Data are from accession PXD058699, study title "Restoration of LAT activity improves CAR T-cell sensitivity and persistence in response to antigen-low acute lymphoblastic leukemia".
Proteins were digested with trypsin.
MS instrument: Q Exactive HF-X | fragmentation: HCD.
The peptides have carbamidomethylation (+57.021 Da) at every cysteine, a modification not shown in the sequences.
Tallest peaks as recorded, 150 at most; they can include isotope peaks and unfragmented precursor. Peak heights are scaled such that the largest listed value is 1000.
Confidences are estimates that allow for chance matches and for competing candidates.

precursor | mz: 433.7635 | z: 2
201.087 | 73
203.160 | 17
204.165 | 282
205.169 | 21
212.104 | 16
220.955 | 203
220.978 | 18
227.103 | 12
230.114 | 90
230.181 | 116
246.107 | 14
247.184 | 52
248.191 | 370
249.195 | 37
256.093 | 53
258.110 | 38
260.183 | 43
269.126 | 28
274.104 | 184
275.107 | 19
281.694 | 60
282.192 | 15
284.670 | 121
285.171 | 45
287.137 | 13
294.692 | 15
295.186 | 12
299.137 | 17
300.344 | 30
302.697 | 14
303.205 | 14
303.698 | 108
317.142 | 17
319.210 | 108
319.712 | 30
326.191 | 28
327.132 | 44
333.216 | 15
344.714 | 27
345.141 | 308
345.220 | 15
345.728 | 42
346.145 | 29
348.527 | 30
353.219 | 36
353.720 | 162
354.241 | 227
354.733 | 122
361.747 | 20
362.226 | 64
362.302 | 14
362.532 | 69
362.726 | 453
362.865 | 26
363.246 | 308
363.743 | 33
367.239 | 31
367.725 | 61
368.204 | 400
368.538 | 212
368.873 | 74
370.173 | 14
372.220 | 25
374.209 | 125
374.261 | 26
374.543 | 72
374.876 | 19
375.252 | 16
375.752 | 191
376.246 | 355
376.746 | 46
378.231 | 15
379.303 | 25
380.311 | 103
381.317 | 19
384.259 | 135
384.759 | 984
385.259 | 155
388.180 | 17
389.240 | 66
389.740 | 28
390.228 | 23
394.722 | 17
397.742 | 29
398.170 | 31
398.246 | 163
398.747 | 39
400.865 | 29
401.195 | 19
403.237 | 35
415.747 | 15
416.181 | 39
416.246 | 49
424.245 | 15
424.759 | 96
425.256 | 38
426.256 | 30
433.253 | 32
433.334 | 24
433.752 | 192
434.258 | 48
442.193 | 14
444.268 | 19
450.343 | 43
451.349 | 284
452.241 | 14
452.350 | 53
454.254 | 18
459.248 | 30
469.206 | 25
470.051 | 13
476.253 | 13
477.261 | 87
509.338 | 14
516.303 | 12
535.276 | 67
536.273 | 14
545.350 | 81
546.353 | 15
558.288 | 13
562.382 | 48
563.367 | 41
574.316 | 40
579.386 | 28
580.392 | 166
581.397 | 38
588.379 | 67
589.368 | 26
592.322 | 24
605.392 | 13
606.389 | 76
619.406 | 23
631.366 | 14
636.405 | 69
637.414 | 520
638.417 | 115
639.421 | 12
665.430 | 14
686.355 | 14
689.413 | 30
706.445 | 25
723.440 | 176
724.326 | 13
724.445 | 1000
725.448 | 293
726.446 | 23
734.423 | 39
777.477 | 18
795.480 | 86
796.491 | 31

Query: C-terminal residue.
Lysine, written K.

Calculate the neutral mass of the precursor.
First m/z − 1.00728, then × 2: 865.512 Da.

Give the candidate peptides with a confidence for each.
AASGEAK[Label:2H(4)]PK[Label:2H(4)] (0.99)

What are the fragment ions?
[(724.445, "y7"), (637.414, "y6"), (362.726, "y7++"), (248.191, "y2"), (345.141, "internal ASGE"), (725.448, "y7 isotope"), (451.349, "y4"), (274.104, "internal SGE"), (580.392, "y5"), (398.246, "y8++"), (353.720, "y7-H2O++"), (230.181, "y2-H2O"), (638.417, "y6 isotope"), (319.210, "y6++"), (380.311, "y3"), (424.759, "precursor-H2O++"), (230.114, "b3"), (795.480, "y8"), (389.240, "y8-H2O++"), (281.694, "y5-H2O++"), (452.350, "y4 isotope"), (256.093, "internal SGE-H2O"), (562.382, "y5-H2O"), (563.367, "y5-NH3"), (416.181, "b5"), (398.747, "y8++ isotope"), (581.397, "y5 isotope"), (258.110, "internal GEA"), (249.195, "y2 isotope"), (398.170, "b5-H2O"), (319.712, "y6++ isotope"), (346.145, "internal ASGE isotope"), (269.126, "b4-H2O"), (389.740, "y8-H2O++ isotope"), (469.206, "b6-H2O"), (619.406, "y6-H2O"), (390.228, "internal GEAK[Label:2H(4)]"), (726.446, "y7 2nd isotope"), (381.317, "y3 isotope"), (275.107, "internal SGE isotope"), (777.477, "y8-H2O"), (388.180, "a5"), (212.104, "b3-H2O"), (362.302, "y3-H2O"), (287.137, "b4"), (639.421, "y6 2nd isotope")]

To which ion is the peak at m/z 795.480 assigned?
The ion y8 gives the peak at m/z 795.480; it corresponds to the last 8 residues (ASGEAKPK), charge 1+.

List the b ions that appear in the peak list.
b3, b4 and b5.

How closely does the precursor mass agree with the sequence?
The deviation from the calculated m/z of 433.7627 is +1.8 ppm.